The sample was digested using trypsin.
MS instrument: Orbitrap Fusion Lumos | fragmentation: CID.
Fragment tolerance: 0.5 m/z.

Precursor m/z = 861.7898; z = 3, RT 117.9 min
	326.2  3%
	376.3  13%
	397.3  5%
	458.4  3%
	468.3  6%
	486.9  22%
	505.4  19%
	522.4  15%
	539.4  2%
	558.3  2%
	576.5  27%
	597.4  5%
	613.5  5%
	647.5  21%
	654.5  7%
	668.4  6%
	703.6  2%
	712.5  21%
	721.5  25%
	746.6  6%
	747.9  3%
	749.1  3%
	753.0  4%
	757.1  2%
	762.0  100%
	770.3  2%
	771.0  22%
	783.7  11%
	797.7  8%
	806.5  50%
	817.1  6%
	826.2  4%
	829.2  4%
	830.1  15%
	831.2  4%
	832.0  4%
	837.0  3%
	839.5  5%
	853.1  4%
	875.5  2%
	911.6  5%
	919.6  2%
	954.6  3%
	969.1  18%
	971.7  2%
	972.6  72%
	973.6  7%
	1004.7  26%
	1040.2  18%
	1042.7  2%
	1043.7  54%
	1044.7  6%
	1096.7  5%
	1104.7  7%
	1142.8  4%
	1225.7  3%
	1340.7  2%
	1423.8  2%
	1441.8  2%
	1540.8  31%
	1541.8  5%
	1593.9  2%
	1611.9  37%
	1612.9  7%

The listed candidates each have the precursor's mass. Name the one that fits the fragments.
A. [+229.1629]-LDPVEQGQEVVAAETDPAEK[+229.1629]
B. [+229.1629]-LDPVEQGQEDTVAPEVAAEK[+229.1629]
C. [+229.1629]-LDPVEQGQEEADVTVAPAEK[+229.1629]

B
Matched b and y ions by option: 11 for A, 22 for B and 13 for C.

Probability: 0.99
Peak identities: 376.3 is y1, 458.4 is b2, 486.9 is y7++, 505.4 is y2, 522.4 is y8++, 558.3 is y3-H2O, 576.5 is y3, 647.5 is y4, 654.5 is b4, 712.5 is b11-H2O++, 721.5 is b11++, 746.6 is y5, 762.0 is b12-H2O++, 771.0 is b12++, 783.7 is b5, 797.7 is b13-H2O++, 806.5 is b13++, 837.0 is y14++, 875.5 is y6, 911.6 is b6, 919.6 is b15++, 954.6 is y7-H2O, 969.1 is b16++, 972.6 is y7, 973.6 is y7 13C, 1004.7 is b17++, 1040.2 is b18++, 1043.7 is y8, 1044.7 is y8 13C, 1096.7 is b8, 1104.7 is b19++, 1142.8 is y9, 1225.7 is b9, 1340.7 is b10, 1423.8 is b11-H2O, 1441.8 is b11, 1540.8 is b12, 1541.8 is b12 13C, 1593.9 is b13-H2O, 1611.9 is b13, 1612.9 is b13 13C